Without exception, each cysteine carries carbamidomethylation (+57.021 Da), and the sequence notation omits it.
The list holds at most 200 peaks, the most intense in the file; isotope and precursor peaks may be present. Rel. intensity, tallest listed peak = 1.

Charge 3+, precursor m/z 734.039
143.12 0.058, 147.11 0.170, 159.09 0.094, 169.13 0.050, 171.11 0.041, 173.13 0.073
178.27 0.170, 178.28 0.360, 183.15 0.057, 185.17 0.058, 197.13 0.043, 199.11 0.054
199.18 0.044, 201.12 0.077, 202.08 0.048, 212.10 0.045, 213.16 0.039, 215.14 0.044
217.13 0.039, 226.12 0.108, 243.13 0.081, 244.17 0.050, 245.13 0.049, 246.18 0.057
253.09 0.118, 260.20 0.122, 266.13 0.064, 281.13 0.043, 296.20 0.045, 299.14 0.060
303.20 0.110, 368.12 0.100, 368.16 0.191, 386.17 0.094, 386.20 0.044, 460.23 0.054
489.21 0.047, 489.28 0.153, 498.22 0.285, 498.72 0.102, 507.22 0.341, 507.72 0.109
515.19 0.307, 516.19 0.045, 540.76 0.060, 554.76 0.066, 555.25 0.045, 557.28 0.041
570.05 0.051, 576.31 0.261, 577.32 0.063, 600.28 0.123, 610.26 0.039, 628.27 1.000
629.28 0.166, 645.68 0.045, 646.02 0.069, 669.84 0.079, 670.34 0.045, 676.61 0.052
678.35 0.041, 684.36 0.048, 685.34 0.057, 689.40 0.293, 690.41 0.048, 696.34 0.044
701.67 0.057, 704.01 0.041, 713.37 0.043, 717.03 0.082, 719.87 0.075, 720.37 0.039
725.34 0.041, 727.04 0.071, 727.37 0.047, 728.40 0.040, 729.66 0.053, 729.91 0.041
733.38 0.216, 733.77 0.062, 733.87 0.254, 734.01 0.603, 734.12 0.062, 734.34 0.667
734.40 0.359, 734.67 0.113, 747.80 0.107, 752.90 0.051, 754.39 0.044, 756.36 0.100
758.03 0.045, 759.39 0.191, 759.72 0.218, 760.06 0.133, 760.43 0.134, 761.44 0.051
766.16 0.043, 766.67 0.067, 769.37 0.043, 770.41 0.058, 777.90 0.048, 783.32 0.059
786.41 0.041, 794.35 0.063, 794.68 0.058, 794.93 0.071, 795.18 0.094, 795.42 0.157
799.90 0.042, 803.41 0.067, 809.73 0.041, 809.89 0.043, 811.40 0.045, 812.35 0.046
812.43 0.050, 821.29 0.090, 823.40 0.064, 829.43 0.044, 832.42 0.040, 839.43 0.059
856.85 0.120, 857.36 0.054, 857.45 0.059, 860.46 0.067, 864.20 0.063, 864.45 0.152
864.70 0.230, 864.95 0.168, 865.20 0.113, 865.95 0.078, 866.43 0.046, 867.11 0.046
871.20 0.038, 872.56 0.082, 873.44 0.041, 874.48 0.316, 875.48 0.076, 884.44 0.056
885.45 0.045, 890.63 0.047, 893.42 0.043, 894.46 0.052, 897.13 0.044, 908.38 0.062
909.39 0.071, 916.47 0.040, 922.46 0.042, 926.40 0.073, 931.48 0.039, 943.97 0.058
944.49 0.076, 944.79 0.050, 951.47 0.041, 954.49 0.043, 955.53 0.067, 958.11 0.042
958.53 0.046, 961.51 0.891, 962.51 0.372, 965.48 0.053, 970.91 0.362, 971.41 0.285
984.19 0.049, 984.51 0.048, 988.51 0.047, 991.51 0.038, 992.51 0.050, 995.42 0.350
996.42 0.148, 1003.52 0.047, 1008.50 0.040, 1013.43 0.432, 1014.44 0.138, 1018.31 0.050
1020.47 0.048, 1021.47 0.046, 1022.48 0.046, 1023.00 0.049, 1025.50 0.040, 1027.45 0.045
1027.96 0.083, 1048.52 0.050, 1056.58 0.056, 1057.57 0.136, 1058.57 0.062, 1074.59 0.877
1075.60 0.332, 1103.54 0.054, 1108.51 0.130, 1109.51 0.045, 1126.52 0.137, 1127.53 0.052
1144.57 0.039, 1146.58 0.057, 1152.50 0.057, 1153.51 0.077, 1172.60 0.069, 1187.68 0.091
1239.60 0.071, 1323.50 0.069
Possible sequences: {"DHDFIPSNSILSNALSWGVK": "99%"}
Modifications: none; Molecular formula: C99H150N26O31; Monoisotopic mass: 2199.0960 Da; Share of listed intensity explained: 46%; Backbone bonds with an ion: 17 of 19; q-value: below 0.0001; Source protein: Protein DBF4 homolog A (DBF4, Q9UBU7); Location: 149-168; Species: Homo sapiens; Stretches of unproven order: D1-H2, P6-S7
Fragment assignments: y1 (147.11); y2 (246.18); y3 (303.20); y4 (489.28); y5 (576.31); y6 (689.40); y7 (760.43); y8 (874.48); y9 (961.51); y10 (1074.59); y11 (1187.68); b2 (253.09); b3 (368.12); b4 (515.19); b5 (628.27); b7 (812.35); b8 (926.40); b9 (1013.43); b9++ (507.22); b10 (1126.52); b11 (1239.60); b14++ (756.36); y8-NH3 (857.45); y9-NH3 (944.49); y10-H2O (1056.58); y10-NH3 (1057.57); b5-H2O (610.26); b7-H2O (794.35); b8-H2O (908.38); b9-H2O (995.42); b9-H2O++ (498.22); b10-H2O (1108.51); b10-H2O++ (554.76); a5 (600.28); SI-CO internal (173.13); SI internal (201.12); SN internal (202.08); PSN-H2O internal (281.13); PSN internal (299.14); PSNS internal (386.17); LSNA internal (386.20); imm(W) (159.09); b9-H2O++ isotope (498.72); b9++ isotope (507.72); b4 isotope (516.19); b10-H2O++ isotope (555.25); y5 isotope (577.32); b5 isotope (629.28); y6 isotope (690.41); y7 isotope (761.44); y8 isotope (875.48); y9 isotope (962.51); b9-H2O isotope (996.42); b9 isotope (1014.44); y10-NH3 isotope (1058.57); y10 isotope (1075.60); b10-H2O isotope (1109.51); b10 isotope (1127.53)

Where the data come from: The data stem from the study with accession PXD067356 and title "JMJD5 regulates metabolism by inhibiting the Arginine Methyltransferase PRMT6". Species listed for the study: Homo sapiens and Mus musculus. The sample: genotype: JMJD5 catalytically dead mutant. Peptides were generated by digestion with trypsin. MS/MS on Orbitrap Fusion Lumos, fragmentation by HCD.